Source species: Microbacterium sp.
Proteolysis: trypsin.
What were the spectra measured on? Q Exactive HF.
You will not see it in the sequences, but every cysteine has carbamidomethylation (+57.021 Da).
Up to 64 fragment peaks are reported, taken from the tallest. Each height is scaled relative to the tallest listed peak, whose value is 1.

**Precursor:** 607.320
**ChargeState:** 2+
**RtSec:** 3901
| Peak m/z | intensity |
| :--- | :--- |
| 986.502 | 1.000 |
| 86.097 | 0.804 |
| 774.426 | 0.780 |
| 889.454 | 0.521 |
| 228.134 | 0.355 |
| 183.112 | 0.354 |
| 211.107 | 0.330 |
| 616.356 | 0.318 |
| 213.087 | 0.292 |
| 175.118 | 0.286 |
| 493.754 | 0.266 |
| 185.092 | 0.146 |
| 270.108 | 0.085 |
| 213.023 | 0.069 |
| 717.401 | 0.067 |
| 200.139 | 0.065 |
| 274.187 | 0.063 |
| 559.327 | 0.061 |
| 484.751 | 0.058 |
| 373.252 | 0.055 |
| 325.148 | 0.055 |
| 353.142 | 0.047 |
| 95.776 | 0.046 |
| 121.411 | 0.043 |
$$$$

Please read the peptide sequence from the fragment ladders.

For precursor m/z 607.320 and charge 2+: neutral mass 1212.625 Da.

y ladder as read from the C-terminus, with water plus a proton (19.018) as the base:
y1 175.118: +156.100 = R
y2 274.187: +99.069 = V
y3 373.252: +99.065 = V
y4 559.327: +186.075 = W
y5 616.356: +57.029 = G
y6 717.401: +101.045 = T
y7 774.426: +57.025 = G
y8 889.454: +115.028 = D
y9 986.502: +97.048 = P
Subtract the last y ion from the whole peptide (MH+): 227.13 = tentatively A + R, or L/I + N, or Q + V, order unknown

The steps fix <227.13>PDGTGWVVR, where a mass stands for residues that they leave open.

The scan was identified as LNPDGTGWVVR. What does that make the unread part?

- LN: calculated 227.127, observed 227.13
Peptide mass: 1212.625 Da (calculated).

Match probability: 0.99
Peak labels:
ion	m/z
y1	175.118
y2	274.187
y3	373.252
y4	559.327
y5	616.356
y6	717.401
y7	774.426
y8	889.454
y9	986.502
y9++	493.754
b2	228.134
y9-H2O++	484.751
b2-NH3	211.107
a2	200.139
internal-PD-CO	185.092
internal-PD	213.087
internal-PDG	270.108
Imm-L/I	86.097